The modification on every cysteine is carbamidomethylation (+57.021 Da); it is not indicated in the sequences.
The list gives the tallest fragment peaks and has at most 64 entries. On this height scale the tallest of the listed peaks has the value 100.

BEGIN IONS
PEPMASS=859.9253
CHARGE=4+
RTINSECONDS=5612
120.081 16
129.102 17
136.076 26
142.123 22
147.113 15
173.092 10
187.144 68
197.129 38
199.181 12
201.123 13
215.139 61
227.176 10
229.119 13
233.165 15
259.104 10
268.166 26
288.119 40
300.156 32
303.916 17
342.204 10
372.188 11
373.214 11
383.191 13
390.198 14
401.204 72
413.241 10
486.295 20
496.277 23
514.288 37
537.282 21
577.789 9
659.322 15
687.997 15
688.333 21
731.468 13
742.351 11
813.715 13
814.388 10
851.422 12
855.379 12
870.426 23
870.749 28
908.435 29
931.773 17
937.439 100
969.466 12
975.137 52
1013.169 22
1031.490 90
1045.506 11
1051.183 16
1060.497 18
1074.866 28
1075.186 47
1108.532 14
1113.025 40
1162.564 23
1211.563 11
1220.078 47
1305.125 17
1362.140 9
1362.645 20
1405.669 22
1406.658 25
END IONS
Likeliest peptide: ITADLLSNGIDVYPQKEFDEDAEDRLVNEK
Conf.: near certain
Modifications: none; Calculated mass: 3435.6682 Da; Matched intensity: 81%; Bonds covered: 17 of 29; Taxon: Mus musculus; Measured neutral mass: 3435.672 Da
Labelled peaks:
- y1, 147.113
- y3, 390.198
- y9 2+, 537.282
- y11 2+, 659.322
- y17 2+, 1031.490
- y17 3+, 687.997
- y18 2+, 1113.025
- y18 3+, 742.351
- y19 2+, 1162.564
- y20 2+, 1220.078
- y20 3+, 813.715
- y21 3+, 851.422
- y22 2+, 1305.125
- y22 3+, 870.426
- y23 2+, 1362.140
- y23 3+, 908.435
- y24 2+, 1405.669
- y24 3+, 937.439
- y25 3+, 975.137
- y27 3+, 1051.183
- y28 3+, 1074.866
- y29 3+, 1108.532
- b2, 215.139
- b4, 401.204
- b5, 514.288
- y1-H2O, 129.102
- y3-H2O, 372.188
- y20-NH3 2+, 1211.563
- b2-H2O, 197.129
- b3-H2O, 268.166
- b4-H2O, 383.191
- b5-H2O, 496.277
- a2, 187.144
- a5, 486.295
- int. TA, 173.092
- int. LL-CO, 199.181
- int. LS, 201.123
- int. LL, 227.176
- int. DL, 229.119
- int. SNG, 259.104
- int. TAD, 288.119
- int. ADL, 300.156
- int. DLL, 342.204
- int. ADLL, 413.241
- Imm-F, 120.081
- Imm-Y, 136.076
- y17 3+ 13C, 688.333
- y23 2+ 13C, 1362.645

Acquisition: Species sampled: Mus musculus. The sample: genotype: wild type; health: healthy. The protease here was trypsin. How were the spectra acquired? On Q Exactive HF-X, using HCD.